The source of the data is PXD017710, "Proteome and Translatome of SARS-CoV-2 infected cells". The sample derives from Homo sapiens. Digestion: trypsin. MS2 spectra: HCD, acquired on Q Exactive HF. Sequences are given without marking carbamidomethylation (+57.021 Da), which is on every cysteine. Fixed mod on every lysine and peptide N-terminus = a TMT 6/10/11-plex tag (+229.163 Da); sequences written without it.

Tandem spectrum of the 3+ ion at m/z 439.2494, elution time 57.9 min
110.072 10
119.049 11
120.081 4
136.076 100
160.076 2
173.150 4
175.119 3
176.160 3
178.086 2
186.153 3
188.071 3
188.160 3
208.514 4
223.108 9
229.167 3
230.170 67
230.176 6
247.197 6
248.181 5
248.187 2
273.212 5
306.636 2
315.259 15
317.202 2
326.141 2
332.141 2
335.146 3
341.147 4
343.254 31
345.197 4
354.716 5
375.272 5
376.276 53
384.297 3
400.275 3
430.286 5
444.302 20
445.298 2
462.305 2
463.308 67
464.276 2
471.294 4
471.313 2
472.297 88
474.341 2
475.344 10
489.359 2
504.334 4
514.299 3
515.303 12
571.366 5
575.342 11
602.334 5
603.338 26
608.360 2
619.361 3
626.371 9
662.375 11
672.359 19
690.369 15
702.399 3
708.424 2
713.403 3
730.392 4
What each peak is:
376.276	y1 +K
463.308	y2 +S
626.371	y3 +Y
713.403	y4 +S
343.254	b1 +L
472.297	b2 +E
603.338	b3 +M
690.369	b4 +S
445.298	y2-H2O
608.360	y3-H2O
672.359	b4-H2O
315.259	a1
444.302	a2
575.342	a3
662.375	a4
136.076	Y immonium
230.170	whole tag
Best match: LEMSYSK (0.99)
PTMs: only the fixed ones | Theoretical neutral mass: 1314.7259 Da | Matched intensity: 74% | Cleavages seen: 6 of 6 | Species: Homo sapiens | Observed mass: 1314.726 Da